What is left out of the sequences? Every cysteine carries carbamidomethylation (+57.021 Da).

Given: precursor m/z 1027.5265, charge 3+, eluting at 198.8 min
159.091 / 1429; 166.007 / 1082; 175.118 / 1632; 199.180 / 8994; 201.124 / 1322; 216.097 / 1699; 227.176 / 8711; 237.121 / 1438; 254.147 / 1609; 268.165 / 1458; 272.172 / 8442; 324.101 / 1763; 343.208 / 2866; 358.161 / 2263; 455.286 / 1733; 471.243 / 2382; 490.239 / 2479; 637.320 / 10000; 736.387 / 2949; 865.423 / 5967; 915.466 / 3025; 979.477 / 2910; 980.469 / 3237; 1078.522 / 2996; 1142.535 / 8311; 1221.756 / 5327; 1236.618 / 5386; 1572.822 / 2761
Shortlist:
- LLLDEIGLRVVSQATGDGTYNEVFM(ox)APR, 0.90
Mods: oxidation on M25
Molecular formula: C135H218N36O44S
Calculated monoisotopic mass: 3079.5648 Da
Share of listed intensity explained: 77%
Annotation:
159.091 / 1429 (?); 166.007 / 1082 (?); 175.118 / 1632 (y1); 199.180 / 8994 (a2); 201.124 / 1322 (?); 216.097 / 1699 (internal SQ); 227.176 / 8711 (b2); 237.121 / 1438 (?); 254.147 / 1609 (?); 268.165 / 1458 (?); 272.172 / 8442 (y2); 324.101 / 1763 (?); 343.208 / 2866 (y3); 358.161 / 2263 (internal LDE); 455.286 / 1733 (b4); 471.243 / 2382 (internal LLDE); 490.239 / 2479 (y4); 637.320 / 10000 (y5); 736.387 / 2949 (y6); 865.423 / 5967 (y7); 915.466 / 3025 (y8-CH4SO); 979.477 / 2910 (y8); 980.469 / 3237 (?); 1078.522 / 2996 (?); 1142.535 / 8311 (y9); 1221.756 / 5327 (b11); 1236.618 / 5386 (?); 1572.822 / 2761 (?)

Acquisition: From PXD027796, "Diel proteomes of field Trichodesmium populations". Field populations of the nitrogen-fixing cyanobacterium Trichodesmium were sampled over a diel cycle in the subtropical Atlantic to follow day-night oscillations of the proteome. Colonies were collected in biological triplicate at several time points, and the study asks how photosynthesis and nitrogen fixation can occur together during the day. Cleavage enzyme: trypsin. Analysis was carried out on Q Exactive HF.